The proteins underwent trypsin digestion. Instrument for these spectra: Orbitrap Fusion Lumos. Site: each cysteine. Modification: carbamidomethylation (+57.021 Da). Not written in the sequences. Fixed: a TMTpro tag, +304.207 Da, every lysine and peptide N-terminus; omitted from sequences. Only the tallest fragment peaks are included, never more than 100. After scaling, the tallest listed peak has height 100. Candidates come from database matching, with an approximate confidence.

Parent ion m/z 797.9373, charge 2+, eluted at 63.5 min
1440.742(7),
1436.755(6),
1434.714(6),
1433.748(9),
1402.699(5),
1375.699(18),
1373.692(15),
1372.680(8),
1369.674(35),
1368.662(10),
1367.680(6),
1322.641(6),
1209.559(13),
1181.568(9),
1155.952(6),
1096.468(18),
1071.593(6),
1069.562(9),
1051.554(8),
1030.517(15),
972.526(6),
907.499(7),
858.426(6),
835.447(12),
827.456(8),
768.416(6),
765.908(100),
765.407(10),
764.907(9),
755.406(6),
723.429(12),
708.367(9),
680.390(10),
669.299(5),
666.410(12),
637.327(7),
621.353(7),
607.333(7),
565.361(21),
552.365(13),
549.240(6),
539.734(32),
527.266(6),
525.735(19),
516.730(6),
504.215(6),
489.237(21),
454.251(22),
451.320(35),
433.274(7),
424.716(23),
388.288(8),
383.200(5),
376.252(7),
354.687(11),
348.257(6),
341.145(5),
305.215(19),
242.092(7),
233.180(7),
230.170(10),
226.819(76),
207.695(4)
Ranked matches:
- ASASFFN(deam)GGK (prob. 0.80)
Observed mass: 1593.860 Da
Peak annotations:
intact tag 305.215
a1 348.257
b1 376.252
y1 451.320
y3 565.361
b4 621.353
y4 680.390
b5 768.416
y5 827.456
b7 1030.517